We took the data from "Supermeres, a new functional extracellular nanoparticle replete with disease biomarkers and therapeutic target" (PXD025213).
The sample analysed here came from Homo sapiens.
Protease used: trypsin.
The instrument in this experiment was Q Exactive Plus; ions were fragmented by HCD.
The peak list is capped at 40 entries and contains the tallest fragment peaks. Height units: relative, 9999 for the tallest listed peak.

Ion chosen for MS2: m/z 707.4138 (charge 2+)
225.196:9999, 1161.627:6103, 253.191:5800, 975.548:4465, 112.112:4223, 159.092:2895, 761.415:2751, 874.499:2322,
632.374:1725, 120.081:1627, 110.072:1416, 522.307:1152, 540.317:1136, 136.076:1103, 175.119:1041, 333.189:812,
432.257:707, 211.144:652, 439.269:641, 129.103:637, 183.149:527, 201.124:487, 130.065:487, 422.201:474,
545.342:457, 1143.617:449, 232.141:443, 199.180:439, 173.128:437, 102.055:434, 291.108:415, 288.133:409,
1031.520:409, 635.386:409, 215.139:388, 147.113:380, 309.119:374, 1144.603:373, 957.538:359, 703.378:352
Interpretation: (+26.02)-LLWTLESLVTGR
Reliability: fair, 70%
Observed mass: 1412.813 Da
Peak annotations: {"a_2": 225.20, "y_10": 1161.63, "b_2": 253.19, "y_9": 975.55, "a_1": 112.11, "immonium W": 159.09, "y_7": 761.42, "y_8": 874.50, "y_6": 632.37, "b_4-H2O": 522.31, "b_4": 540.32, "y_1": 175.12, "y_3": 333.19, "y_4": 432.26, "b_3": 439.27, "int. SL": 201.12, "y_5": 545.34, "y_10-H2O": 1143.62, "y_2": 232.14, "int. SL-CO": 173.13, "immonium E": 102.06, "int. WT": 288.13, "b_5-H2O": 635.39, "int. TL": 215.14, "y_10-NH3": 1144.60, "y_9-H2O": 957.54}